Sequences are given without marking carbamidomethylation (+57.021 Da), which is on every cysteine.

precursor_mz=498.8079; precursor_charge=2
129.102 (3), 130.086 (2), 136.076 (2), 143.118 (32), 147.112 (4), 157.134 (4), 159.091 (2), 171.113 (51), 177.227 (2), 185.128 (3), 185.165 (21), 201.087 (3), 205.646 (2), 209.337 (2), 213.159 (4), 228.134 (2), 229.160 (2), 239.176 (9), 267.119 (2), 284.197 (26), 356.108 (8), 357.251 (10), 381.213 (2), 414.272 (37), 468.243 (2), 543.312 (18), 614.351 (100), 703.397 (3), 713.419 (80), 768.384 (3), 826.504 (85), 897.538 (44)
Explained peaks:
y1-18: 129.102
y1-17: 130.086
a2: 143.118
y1: 147.112
int(AL-28): 157.134
b2: 171.113
int(AL): 185.128
int(LV-28): 185.165
int(AE): 201.087
int(LV): 213.159
b3: 284.197
y3: 357.251
y4: 414.272
y5: 543.312
y6: 614.351
y7: 713.419
y8: 826.504
y9: 897.538
Proposed peptide: VALVAEGPLK
Chance of being right: 99%
Formula: C46H81N11O13; Error: -0.3 ppm; Measured neutral mass: 995.601 Da

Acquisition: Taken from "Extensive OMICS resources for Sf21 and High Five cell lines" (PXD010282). The study's record names Spodoptera frugiperda and Trichoplusia ni. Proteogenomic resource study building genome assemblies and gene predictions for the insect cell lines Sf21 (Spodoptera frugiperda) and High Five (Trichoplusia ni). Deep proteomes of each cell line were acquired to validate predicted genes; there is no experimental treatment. Recorded for this sample: strain: High Five; material: cells; extract: tryptic peptides, high pH reversed-phase prefractionated; method: MaxQuant Andromeda peak list, HCD FTMS. Proteins were subjected to digestion with trypsin. These are deconvoluted peaks, so an ion of higher charge, the precursor included, can appear at its 1+ m/z.